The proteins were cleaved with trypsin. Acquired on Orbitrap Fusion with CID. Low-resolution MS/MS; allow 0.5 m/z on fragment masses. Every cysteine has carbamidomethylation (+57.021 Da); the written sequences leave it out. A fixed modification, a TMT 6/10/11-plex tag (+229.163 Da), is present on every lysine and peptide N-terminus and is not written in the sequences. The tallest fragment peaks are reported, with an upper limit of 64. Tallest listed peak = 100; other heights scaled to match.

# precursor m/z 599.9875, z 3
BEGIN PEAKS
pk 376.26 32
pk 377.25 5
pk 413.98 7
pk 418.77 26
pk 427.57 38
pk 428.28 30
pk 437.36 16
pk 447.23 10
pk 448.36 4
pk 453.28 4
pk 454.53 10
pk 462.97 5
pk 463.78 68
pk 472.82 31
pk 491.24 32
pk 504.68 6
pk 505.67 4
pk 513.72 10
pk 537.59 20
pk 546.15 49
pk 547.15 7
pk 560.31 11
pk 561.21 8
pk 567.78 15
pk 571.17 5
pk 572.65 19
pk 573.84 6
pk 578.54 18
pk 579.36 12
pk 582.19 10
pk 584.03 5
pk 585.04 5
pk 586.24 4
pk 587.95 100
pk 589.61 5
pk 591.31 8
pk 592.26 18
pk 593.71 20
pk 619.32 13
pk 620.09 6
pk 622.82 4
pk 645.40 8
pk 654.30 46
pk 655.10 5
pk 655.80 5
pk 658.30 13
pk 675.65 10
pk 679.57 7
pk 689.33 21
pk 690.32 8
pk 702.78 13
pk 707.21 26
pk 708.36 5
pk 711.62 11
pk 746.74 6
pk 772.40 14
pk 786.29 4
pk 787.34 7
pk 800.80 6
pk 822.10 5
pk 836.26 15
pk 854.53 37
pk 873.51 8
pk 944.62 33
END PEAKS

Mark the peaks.
546.15 (b8^2) | 654.30 (b10^2) | 854.53 (y5) | 944.62 (b7) | 376.26 (y1) | 491.24 (y2) | 472.82 (b7^2) | 707.21 (y4) | 689.33 (y4-H2O) | 592.26 (y3) | 437.36 (b6^2) | 772.40 (b5) | 702.78 (b11-H2O^2) | 658.30 (b4) | 513.72 (y7^2) | 873.51 (b6) | 708.36 (y4+i) | 377.25 (y1+i)

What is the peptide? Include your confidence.
IMIANTAM[+15.9949]DTDK
Est. probability: 0.99